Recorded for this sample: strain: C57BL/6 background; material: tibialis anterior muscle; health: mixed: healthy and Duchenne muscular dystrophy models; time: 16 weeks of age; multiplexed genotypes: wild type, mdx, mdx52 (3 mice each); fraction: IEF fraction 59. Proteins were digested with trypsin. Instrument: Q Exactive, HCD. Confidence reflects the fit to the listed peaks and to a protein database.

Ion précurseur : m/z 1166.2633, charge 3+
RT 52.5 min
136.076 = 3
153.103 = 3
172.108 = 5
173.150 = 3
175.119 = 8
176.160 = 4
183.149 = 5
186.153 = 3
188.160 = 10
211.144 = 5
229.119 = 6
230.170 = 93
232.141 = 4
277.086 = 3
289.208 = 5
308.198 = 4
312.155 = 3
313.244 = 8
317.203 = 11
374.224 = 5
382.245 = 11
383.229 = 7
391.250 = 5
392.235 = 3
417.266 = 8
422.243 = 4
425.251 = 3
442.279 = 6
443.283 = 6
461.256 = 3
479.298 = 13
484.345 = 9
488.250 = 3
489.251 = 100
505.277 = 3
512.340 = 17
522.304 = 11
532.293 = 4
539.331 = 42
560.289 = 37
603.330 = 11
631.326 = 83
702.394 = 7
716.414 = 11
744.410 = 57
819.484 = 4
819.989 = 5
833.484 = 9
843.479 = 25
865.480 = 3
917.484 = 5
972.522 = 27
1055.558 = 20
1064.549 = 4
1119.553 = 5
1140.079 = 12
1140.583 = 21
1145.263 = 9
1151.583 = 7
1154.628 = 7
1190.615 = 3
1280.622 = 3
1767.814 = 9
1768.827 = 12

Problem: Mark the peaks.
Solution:
175.12 y1
232.14 y2
442.28 y4
539.33 y5
702.39 y6
917.48 y8
1064.55 y9
1151.58 y10
1280.62 y11
1767.81 y15
1140.08 y18^2+
317.20 b1
374.22 b2
489.25 b3
560.29 b4
631.33 b5
744.41 b6
843.48 b7
972.52 b8
1119.55 b9
865.48 b13^2+
425.25 y4-17
522.30 y5-17
1055.56 b9-64
1154.63 b10-64
289.21 a1
461.26 a3
532.29 a4
603.33 a5
716.41 a6
183.15 int(PL-28)
211.14 int(PL)
229.12 int(VE)
277.09 int(EM(+15.99))
308.20 int(PPL)
512.34 int(PGK(+229.16))
136.08 imm Y
230.17 tag ion
1140.58 y18^2+ 13C
1768.83 y15 13C

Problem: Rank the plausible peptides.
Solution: (+229.16)-SGDAAIVEM(+15.99)VPGK(+229.16)PMC(+57.02)VESFSQYPPLGR, probability 99%

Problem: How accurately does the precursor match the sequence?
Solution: The m/z should be 1166.2608 in theory, so the error is +2.1 ppm.

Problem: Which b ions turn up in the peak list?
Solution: b1, b2, b3, b4, b5, b6, b7, b8, b9 and b13.

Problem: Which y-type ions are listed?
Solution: y1, y2, y4, y5, y6, y8, y9, y10, y11, y15 and y18.

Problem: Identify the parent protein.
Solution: Elongation factor 1-alpha 2 (Eef1a2, P62631), residues 396 to 423.